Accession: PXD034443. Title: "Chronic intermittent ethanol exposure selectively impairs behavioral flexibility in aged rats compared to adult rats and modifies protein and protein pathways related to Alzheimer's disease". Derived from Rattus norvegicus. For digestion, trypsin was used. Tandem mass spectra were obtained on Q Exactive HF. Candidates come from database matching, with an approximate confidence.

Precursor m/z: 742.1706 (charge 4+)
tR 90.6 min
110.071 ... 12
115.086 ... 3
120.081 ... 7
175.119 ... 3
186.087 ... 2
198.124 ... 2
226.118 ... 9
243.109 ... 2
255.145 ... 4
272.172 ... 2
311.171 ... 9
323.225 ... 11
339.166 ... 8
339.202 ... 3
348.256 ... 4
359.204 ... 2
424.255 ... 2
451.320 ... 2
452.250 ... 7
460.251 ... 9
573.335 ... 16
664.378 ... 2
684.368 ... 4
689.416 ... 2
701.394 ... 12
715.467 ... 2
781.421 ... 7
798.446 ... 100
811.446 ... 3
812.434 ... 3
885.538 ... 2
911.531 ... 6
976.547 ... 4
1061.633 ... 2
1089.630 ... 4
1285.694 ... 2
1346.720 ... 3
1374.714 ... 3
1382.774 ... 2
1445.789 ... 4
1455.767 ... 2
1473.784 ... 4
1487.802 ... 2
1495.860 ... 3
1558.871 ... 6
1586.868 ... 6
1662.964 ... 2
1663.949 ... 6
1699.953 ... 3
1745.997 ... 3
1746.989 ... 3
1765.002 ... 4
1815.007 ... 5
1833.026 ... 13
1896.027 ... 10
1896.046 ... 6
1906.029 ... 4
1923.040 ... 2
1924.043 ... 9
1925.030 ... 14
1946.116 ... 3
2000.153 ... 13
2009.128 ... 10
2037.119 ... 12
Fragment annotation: 110.071: Imm-H, 120.081: Imm-F, 175.119: y1, 198.124: int(PQ-CO), 226.118: int(PQ), 255.145: y2-NH3, 272.172: y2, 339.202: int(LPQ), 359.204: y3, 460.251: y4, 573.335: y5, 684.368: y6-NH3, 701.394: y6, 781.421: y7-NH3, 798.446: y7, 911.531: y8, 1285.694: y11, 1662.964: b13-H2O, 1663.949: b13-NH3, 1765.002: b14-NH3, 1815.007: y16-H2O, 1924.043: b15-H2O, 1925.030: b15-NH3, 2037.119: b16-H2O
Peptide call: (tmtpro)-QGGLLVNFHPSILTC(cam)LLPQLTSPR, high
Modified residues: a TMTpro tag on the N-terminus and carbamidomethylation on C15 | Theoretical neutral mass: 2964.6544 Da | Explained intensity: 58% | Backbone bonds with an ion: 9 of 23 | Protein match: Cullin-associated NEDD8-dissociated protein 1 (Cand1, P97536) | Species: Rattus norvegicus | Neutral mass: 2964.653 Da